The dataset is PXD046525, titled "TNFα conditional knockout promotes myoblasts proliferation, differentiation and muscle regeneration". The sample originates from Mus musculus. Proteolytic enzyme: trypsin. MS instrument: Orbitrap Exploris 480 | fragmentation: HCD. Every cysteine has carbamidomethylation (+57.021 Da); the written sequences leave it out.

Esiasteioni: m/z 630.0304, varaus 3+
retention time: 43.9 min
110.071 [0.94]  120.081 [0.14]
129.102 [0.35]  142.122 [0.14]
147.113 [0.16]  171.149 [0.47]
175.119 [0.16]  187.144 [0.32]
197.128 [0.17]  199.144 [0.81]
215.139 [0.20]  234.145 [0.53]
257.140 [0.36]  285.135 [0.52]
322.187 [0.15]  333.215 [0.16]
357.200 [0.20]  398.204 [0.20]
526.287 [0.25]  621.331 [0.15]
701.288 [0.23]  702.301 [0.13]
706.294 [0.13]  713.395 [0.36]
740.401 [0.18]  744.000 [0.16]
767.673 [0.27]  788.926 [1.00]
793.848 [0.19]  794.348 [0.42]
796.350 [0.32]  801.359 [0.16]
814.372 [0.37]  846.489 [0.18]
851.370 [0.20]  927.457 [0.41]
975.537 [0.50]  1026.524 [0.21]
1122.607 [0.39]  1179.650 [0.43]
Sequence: VVLPN[Deamidated]GKPVAQAPLQEAR
Conf.: 0.80
Measured neutral mass: 1887.069 Da
Peak identities: 788.93 is y15^2; 199.14 is b2; 171.15 is a2; 1179.65 is y11; 713.40 is y6; 526.29 is y15^3; 398.20 is PN[Deamidated]GK internal; 357.20 is y6^2; 740.40 is y14^2; 175.12 is y1